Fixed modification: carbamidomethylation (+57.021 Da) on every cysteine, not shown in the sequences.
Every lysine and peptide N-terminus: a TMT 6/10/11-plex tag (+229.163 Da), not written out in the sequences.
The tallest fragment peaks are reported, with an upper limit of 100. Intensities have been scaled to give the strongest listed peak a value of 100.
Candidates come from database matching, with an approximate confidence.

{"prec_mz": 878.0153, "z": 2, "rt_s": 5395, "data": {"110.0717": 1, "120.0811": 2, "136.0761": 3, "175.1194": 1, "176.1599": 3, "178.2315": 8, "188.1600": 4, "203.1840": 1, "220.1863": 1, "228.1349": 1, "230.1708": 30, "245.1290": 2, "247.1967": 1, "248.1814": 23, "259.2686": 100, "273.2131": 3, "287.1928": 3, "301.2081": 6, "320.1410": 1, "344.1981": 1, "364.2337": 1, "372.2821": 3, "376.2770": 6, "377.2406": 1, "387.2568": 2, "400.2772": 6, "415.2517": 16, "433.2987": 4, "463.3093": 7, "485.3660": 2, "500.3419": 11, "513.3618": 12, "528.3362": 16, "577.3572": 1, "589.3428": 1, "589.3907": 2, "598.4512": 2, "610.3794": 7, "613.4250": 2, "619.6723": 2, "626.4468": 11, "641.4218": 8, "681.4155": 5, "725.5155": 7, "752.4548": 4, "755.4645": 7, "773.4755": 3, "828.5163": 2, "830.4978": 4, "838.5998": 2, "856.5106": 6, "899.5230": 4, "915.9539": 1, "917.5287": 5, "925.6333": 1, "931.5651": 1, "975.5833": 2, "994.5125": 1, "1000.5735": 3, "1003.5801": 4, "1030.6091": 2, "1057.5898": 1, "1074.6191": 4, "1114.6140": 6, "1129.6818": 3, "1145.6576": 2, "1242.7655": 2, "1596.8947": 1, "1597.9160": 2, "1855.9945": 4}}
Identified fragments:
* 120.0811 = imm F
* 230.1708 = whole tag
* 273.2131 = a1
* 301.2081 = b1
* 376.2770 = y1
* 387.2568 = a2
* 415.2517 = b2
* 463.3093 = y2
* 500.3419 = a3
* 528.3362 = b3
* 610.3794 = y3
* 613.4250 = a4
* 641.4218 = b4
* 681.4155 = y4
* 752.4548 = y5
* 755.4645 = b5
* 828.5163 = a6
* 856.5106 = b6
* 899.5230 = y6
* 975.5833 = a7
* 1000.5735 = y7
* 1003.5801 = b7
* 1057.5898 = b8-17
* 1074.6191 = b8
* 1114.6140 = y8
* 1145.6576 = b9
Assignment: ANLINTFAAFSK
Chance of being right: 0.99
Mods: only the fixed ones | Intensity explained: 41% | Protein match: Putative NAD(P)H nitroreductase YfhC (yfhC, O31571) | Residues: 67-78 | Organism: Bacillus subtilis | Observed mass: 1754.016 Da | Order not fixed by the main ion series: none
Further peaks fit a co-eluting peptide: GLLIVLSGPSGVGK [z=2] - b2 400.2772, y2 433.2987, b3 513.3618, y4 589.3907, b4 626.4468, b5 725.5155, y6 773.4755, y7 830.4978, b6 838.5998, y8 917.5287, b7 925.6333, y9 1030.6091, y10 1129.6818, y11 1242.7655

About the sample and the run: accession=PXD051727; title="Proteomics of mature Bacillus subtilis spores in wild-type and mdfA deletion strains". The origin of the sample is Bacillus subtilis PY79. Sample details: strain: PY79; material: mature spores; extract: high pH reversed-phase peptide fraction; fraction: 8. For digestion, trypsin was used. Tandem mass spectra were obtained on Orbitrap Fusion.